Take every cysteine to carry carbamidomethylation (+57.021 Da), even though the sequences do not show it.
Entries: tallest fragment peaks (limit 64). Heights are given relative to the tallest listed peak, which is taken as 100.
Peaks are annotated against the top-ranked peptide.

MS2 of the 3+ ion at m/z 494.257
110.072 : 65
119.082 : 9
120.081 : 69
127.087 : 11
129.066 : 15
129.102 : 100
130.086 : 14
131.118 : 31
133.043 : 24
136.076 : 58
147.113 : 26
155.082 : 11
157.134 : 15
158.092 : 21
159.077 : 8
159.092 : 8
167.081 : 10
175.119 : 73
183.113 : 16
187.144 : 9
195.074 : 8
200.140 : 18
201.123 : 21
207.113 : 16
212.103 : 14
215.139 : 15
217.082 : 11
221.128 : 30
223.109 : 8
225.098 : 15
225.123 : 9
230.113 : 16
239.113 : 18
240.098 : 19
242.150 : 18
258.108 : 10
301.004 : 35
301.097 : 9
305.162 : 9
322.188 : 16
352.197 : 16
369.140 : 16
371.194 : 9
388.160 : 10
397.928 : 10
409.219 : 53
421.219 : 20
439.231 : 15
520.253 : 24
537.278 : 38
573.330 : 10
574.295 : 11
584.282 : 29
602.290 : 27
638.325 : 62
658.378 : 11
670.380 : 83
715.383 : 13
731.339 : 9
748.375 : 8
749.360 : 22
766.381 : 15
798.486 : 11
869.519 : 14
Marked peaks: {"175.119": "y1 +R", "322.188": "y2 +F", "409.219": "y3 +S", "537.278": "y4 +Q", "638.325": "y5 +T", "766.381": "y6 +Q", "215.139": "b2 +LT", "352.197": "b3 +H", "439.231": "b4 +S", "602.290": "b5 +Y", "715.383": "b6 +I", "158.092": "y1-NH3", "305.162": "y2-NH3", "520.253": "y4-NH3", "748.375": "y6-H2O", "749.360": "y6-NH3", "421.219": "b4-H2O", "584.282": "b5-H2O", "187.144": "a2", "574.295": "a5", "212.103": "int QT-H2O", "225.098": "int HS", "230.113": "int QT", "239.113": "int TH", "242.150": "int IQ", "388.160": "int HSY", "110.072": "immonium H", "120.081": "immonium F", "136.076": "immonium Y"}
Sequence: LTHSYIQTQSFR
Reliability: secure, 99%
Next best: none close
PTMs: none
Formula: C66H101N19O20
Calculated monoisotopic mass: 1479.7470 Da
Intensity explained: 54%
Bond coverage: 10 of 11
Residues the ladder does not order: L1-T2

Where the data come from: The sample analysed here came from Glycine max. Experimental condition: material: leaf; setting: growth chamber, vermiculite; time: 28 days after planting. Proteins were digested with trypsin. The instrument was Q Exactive HF.